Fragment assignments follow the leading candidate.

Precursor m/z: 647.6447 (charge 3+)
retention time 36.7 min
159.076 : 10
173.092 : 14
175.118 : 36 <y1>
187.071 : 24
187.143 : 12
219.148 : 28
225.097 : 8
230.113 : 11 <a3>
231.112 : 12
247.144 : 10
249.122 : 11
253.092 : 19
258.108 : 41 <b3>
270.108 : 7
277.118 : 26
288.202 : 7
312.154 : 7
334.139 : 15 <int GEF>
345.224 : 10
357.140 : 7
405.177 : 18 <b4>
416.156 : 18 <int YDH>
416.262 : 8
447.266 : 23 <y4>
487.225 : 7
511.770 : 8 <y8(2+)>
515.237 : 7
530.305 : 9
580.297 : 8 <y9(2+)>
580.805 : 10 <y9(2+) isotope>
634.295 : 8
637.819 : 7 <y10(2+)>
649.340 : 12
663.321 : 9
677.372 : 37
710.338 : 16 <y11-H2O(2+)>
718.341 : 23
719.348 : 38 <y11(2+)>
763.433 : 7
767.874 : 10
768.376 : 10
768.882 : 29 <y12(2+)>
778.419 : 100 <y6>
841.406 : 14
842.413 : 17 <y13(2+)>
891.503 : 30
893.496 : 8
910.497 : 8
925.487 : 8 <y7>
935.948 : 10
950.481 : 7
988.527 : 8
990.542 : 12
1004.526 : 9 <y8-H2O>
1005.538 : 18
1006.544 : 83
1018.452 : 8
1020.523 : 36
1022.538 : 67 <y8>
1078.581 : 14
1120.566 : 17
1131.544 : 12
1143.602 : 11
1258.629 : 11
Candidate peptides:
  AGEFVYDHPFLW[Dioxidation]GSKR (90%)
PTMs: dioxidation on W12
Monoisotopic mass: 1939.9217 Da
Precursor mass error: -4.9 ppm
Matched intensity: 42%
Cleavages seen: 10 of 15
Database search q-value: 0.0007
Taxon: Flavobacterium johnsoniae
Precursor neutral mass: 1939.912 Da
Stretches of unproven order: A1-E3, L11-W12, G13-K15

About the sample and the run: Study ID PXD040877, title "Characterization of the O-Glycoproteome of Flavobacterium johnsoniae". The sample material stems from Flavobacterium johnsoniae UW101. Sample conditions: strain: UW101; extract: SDS-PAGE gel bands, trypsin digest. The enzyme used for digestion was trypsin. Analysis was carried out on Orbitrap Fusion Lumos.